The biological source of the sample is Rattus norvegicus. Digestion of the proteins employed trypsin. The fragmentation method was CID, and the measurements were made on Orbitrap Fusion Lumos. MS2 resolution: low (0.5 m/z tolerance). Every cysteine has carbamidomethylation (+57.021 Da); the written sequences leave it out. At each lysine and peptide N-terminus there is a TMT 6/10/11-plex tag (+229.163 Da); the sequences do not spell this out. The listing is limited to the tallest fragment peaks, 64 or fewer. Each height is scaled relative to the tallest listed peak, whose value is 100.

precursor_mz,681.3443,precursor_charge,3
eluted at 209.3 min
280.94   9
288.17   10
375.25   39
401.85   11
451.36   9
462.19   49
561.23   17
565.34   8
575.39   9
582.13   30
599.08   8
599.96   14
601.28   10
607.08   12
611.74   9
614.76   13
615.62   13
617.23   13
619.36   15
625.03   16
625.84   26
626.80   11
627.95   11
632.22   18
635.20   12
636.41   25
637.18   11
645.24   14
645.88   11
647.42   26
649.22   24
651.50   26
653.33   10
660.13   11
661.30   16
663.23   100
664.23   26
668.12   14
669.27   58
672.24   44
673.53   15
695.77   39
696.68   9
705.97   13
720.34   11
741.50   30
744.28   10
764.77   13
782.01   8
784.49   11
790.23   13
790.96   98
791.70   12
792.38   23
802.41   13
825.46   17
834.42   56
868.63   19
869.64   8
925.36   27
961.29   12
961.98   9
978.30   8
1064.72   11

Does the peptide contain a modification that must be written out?
Modifications to report: none.

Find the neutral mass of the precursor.
Mass (neutral) 2041.011 Da, computed as (m/z − 1.00728) × 3.

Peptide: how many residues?
16 residues long.

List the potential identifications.
IGSSVEFDWCAVSSIR (0.99)

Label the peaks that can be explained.
y2	288.17
y3	375.25
y4	462.19
y5	561.23
b9++	625.84
y6	632.22
b5	673.53
b10++	705.97
b11++	741.50
b6-H2O	784.49
b12++	790.96
y7	792.38
b6	802.41
b13++	834.42
y8	978.30

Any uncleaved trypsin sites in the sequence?
The peptide contains none.

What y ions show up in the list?
y2, y3, y4, y5, y6, y7 and y8.

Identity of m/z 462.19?
m/z 462.19 represents y4, namely the last 4 residues (SSIR), charge 1+.